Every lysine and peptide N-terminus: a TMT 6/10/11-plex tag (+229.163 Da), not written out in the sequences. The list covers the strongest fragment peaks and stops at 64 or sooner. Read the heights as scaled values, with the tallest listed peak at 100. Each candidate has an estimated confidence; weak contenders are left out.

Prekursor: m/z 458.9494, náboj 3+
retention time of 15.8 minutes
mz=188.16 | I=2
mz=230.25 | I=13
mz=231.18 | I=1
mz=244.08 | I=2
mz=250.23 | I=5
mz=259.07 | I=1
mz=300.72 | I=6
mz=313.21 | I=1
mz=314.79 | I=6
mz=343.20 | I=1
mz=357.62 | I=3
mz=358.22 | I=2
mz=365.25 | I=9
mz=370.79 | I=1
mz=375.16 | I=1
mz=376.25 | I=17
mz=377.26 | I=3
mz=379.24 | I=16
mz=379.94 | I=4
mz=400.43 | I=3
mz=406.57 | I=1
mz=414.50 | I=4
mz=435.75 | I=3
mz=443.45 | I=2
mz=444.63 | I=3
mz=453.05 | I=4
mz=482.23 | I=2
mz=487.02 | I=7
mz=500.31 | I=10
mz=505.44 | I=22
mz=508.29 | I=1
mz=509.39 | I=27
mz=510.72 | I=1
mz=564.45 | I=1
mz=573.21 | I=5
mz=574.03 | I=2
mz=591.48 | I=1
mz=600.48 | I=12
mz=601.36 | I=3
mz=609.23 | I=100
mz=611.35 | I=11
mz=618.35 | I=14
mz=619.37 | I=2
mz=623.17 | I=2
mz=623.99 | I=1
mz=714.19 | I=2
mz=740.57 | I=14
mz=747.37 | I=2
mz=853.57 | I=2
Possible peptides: {"LREELEK": "uncertain", "IREELEK": "uncertain"}
These differ only by I and L, which have the same mass.
Measured neutral mass: 1373.826 Da
Interpreted peaks (first sequence):
mz=188.16 | I=2 | id=?
mz=230.25 | I=13 | id=?
mz=231.18 | I=1 | id=?
mz=244.08 | I=2 | id=?
mz=250.23 | I=5 | id=b(2)^2+
mz=259.07 | I=1 | id=?
mz=300.72 | I=6 | id=?
mz=313.21 | I=1 | id=?
mz=314.79 | I=6 | id=b(3)^2+
mz=343.20 | I=1 | id=?
mz=357.62 | I=3 | id=?
mz=358.22 | I=2 | id=y(1)-H2O
mz=365.25 | I=9 | id=y(4)-H2O^2+
mz=370.79 | I=1 | id=?
mz=375.16 | I=1 | id=?
mz=376.25 | I=17 | id=y(1)
mz=377.26 | I=3 | id=y(1) isotope
mz=379.24 | I=16 | id=b(4)^2+
mz=379.94 | I=4 | id=?
mz=400.43 | I=3 | id=?
mz=406.57 | I=1 | id=?
mz=414.50 | I=4 | id=?
mz=435.75 | I=3 | id=b(5)^2+
mz=443.45 | I=2 | id=?
mz=444.63 | I=3 | id=?
mz=453.05 | I=4 | id=precursor-H2O^3+
mz=482.23 | I=2 | id=b(2)-NH3
mz=487.02 | I=7 | id=?
mz=500.31 | I=10 | id=b(6)^2+
mz=505.44 | I=22 | id=y(2)
mz=508.29 | I=1 | id=?
mz=509.39 | I=27 | id=?
mz=510.72 | I=1 | id=?
mz=564.45 | I=1 | id=?
mz=573.21 | I=5 | id=?
mz=574.03 | I=2 | id=?
mz=591.48 | I=1 | id=?
mz=600.48 | I=12 | id=a(3) or y(3)-H2O
mz=601.36 | I=3 | id=?
mz=609.23 | I=100 | id=?
mz=611.35 | I=11 | id=b(3)-NH3
mz=618.35 | I=14 | id=y(3)
mz=619.37 | I=2 | id=y(3) isotope
mz=623.17 | I=2 | id=?
mz=623.99 | I=1 | id=?
mz=714.19 | I=2 | id=?
mz=740.57 | I=14 | id=?
mz=747.37 | I=2 | id=y(4)
mz=853.57 | I=2 | id=?

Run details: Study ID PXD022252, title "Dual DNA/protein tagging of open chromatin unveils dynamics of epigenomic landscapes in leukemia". Sample from Homo sapiens. Experimental condition: material: nuclear lysate; extract: streptavidin enrichment of biotin-tagged chromatin proteins. The proteins were cleaved with trypsin. Run on LTQ Orbitrap, fragmented with CID. Fragment masses are of low resolution, good to about 0.5 m/z.